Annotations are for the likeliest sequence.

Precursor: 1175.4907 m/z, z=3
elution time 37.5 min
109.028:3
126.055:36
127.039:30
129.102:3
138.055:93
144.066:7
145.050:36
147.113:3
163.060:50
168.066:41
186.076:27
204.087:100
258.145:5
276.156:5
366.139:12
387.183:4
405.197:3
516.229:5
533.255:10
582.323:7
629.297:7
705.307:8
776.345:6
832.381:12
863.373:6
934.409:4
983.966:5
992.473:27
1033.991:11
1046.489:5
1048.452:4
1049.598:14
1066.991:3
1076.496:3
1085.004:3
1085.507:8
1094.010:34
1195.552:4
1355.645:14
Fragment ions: 147.11 -> y1, 276.16 -> y2, 405.20 -> y3, 533.26 -> y4, 705.31 -> y6, 776.35 -> y7, 863.37 -> y8, 934.41 -> y9, 1048.45 -> y10, 1355.65 -> y13, 629.30 -> b6, 129.10 -> y1-H2O, 258.15 -> y2-H2O, 387.18 -> y3-H2O, 516.23 -> y4-NH3, 138.06 -> ox HexNAc fragment, 144.07 -> ox HexNAc fragment, 168.07 -> ox HexNAc-2H2O, 186.08 -> ox HexNAc-H2O, 204.09 -> ox HexNAc, 366.14 -> ox HexHexNAc, 992.47 -> Y0++, 1094.01 -> Y1++, 1195.55 -> Y2++
Assignment: NGTRAEPPLNASAGDQEEK plus an N-glycan of composition HexNAc2Hex7 (+1540.529 Da), site not determined
ID confidence: 90%

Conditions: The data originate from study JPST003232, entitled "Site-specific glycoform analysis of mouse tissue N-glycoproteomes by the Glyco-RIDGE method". Sample from Mus musculus. The study maps site-specific N-glycoforms across six mouse tissues (kidney, liver, pancreas, spleen, stomach, testis) to compare glycan heterogeneity between tissues. It uses an MS1-based glycopeptide detection method (Glyco-RIDGE). Glycopeptides were desialylated and some were fractionated on reversed-phase (ODS) before LC-MS. Sample details: material: testis. The proteins were cleaved with trypsin. The instrument used was LTQ Orbitrap Velos.